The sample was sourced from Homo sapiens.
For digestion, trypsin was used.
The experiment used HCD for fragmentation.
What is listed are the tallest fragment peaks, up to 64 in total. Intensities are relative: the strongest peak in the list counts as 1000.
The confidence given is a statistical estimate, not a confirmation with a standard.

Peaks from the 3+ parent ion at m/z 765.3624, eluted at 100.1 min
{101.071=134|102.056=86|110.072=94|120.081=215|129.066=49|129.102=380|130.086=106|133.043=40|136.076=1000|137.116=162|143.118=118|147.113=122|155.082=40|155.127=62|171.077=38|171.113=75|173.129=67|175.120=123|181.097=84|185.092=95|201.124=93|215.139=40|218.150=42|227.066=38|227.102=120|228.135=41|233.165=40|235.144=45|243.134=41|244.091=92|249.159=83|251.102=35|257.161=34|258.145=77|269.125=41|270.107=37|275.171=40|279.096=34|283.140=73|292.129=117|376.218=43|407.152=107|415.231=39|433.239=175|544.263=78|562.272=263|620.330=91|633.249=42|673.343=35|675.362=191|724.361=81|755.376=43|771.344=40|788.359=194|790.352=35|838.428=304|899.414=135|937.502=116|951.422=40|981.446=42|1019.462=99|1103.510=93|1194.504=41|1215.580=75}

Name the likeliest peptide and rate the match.
  KM(ox)QASPEYQDYVYLEGTQK	99%

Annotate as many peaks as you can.
| m/z | ion |
|---|---|
| 101.071 | imm(Q) |
| 102.056 | imm(E) |
| 129.102 | y1-H2O |
| 130.086 | y1-NH3 |
| 136.076 | imm(Y) |
| 147.113 | y1 |
| 185.092 | int. SP |
| 215.139 | int. LE-CO |
| 227.102 | int. PE |
| 243.134 | int. LE |
| 244.091 | int. QD |
| 251.102 | int. DY-CO |
| 257.161 | y2-H2O |
| 258.145 | y2-NH3 |
| 275.171 | y2 |
| 279.096 | int. DY |
| 292.129 | int. YQ |
| 376.218 | y3 |
| 407.152 | int. YQD |
| 415.231 | y4-H2O |
| 433.239 | y4 |
| 633.249 | int. PEYQD |
| 675.362 | y6 |
| 724.361 | b7-CH4SO |
| 788.359 | b7 |
| 838.428 | y7 |
| 937.502 | y8 |
| 951.422 | b8 |
| 1194.504 | b10 |
| 1215.580 | y10 |

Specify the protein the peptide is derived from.
Rho GTPase-activating protein 35 (ARHGAP35, Q9NRY4), residues 298 to 316.